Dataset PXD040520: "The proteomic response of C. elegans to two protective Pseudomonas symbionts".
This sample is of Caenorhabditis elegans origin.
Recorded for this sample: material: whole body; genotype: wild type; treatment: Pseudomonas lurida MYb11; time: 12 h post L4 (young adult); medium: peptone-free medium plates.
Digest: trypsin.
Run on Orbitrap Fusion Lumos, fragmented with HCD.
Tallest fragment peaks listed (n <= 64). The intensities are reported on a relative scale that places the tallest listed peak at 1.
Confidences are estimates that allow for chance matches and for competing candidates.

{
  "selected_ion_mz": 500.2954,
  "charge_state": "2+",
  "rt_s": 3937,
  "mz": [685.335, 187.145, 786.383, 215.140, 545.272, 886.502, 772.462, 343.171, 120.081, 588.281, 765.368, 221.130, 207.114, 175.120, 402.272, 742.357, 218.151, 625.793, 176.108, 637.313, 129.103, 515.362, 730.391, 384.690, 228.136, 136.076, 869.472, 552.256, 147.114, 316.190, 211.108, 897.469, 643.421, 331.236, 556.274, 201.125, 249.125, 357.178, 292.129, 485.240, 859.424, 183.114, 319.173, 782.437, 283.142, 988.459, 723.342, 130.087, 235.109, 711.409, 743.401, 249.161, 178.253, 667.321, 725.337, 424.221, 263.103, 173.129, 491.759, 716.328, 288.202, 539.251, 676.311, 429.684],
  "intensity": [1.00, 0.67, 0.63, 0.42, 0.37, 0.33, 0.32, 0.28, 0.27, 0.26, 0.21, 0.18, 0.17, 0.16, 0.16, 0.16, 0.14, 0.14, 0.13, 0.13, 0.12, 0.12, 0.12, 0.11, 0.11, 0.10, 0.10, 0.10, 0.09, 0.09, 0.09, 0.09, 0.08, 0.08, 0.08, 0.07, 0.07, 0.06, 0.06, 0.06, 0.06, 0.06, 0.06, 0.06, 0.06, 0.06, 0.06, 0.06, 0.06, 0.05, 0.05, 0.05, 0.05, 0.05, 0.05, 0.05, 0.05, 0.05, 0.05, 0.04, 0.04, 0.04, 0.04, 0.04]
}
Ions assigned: 129.103 y1-H2O, 130.087 y1-NH3, 147.114 y1, 201.125 y2-NH3, 211.108 b2-NH3, 218.151 y2, 228.136 b2, 331.236 y3, 357.178 b3, 402.272 y4, 485.240 b4, 515.362 y5, 643.421 y6, 772.462 y7, 782.437 b7, 869.472 y8-NH3, 886.502 y8
Rank 1: INEQIAIAK (confidence 0.99)
Modifications: none
Elemental formula: C44H78N12O14
Calculated monoisotopic mass: 998.5760 Da
Error: +0.2 ppm
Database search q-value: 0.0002
Species: Caenorhabditis elegans
Order taken from the database: none
Another precursor seems to contribute: TLTPSYYR (2+), giving 175.120 y1, 215.140 b2, 316.190 b3, 588.281 y4, 685.335 y5, 786.383 y6